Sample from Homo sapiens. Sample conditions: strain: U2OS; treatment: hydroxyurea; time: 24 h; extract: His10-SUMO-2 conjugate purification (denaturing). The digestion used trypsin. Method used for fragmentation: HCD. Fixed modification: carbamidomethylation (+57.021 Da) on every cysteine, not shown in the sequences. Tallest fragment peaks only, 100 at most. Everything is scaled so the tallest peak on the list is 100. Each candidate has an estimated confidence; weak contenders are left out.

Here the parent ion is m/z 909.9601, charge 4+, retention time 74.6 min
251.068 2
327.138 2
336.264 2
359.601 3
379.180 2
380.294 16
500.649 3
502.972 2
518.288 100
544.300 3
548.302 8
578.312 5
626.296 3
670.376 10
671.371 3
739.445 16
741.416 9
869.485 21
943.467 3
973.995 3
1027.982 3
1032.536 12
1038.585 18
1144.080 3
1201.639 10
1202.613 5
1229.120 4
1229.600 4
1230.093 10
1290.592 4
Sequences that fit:
  KLDEALAQYFGNGTELAQQEDIYPAMPEPIRK as its M+1 isotope - 85%
  something unlisted - 15%
Modified residues: none; Molecular formula: C162H251N41O52S; Backbone bonds with an ion: 9 of 31; Source protein: DNA topoisomerase 3-alpha (TOP3A, Q13472); Residues: 626-657; Species: Homo sapiens; Precursor neutral mass: 3635.811 Da (M+1 peak)
Peak assignments:
b6: 670.376
y6: 739.445
b7: 741.416
b8: 869.485
y16^2: 943.467
b9: 1032.536
y9: 1038.585
y10: 1201.639
y22^2: 1229.120